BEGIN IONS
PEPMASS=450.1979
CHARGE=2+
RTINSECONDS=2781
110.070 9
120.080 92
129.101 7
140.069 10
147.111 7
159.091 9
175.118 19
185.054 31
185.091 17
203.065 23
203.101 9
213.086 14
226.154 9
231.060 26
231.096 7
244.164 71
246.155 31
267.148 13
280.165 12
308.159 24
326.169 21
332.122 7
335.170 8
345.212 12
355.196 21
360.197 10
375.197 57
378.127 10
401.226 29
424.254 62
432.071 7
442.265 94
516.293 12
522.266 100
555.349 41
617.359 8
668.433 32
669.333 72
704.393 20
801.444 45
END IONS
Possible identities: {"DDFFEAR": "firm, 98%"}
Modified residues: none
Error: -0.9 ppm
Matched intensity: 40%
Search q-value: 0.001
Observed mass: 898.381 Da
Order not fixed by the main ion series: none
Assignments: {"120.080": "imm. F", "175.118": "y(1)", "203.065": "a(2)", "231.060": "b(2)", "246.155": "y(2)", "335.170": "y(5)++", "375.197": "y(3)", "378.127": "b(3)", "522.266": "y(4)", "669.333": "y(5)"}

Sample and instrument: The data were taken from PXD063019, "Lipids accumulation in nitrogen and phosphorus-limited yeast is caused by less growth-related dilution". The study covers Yarrowia lipolytica and Rhodotorula toruloides. Recorded for this sample: strain: IFO0880; material: cells; method: label-free data-dependent acquisition, Orbitrap Fusion Lumos. The enzyme used for digestion was trypsin. Fragmentation was done with HCD.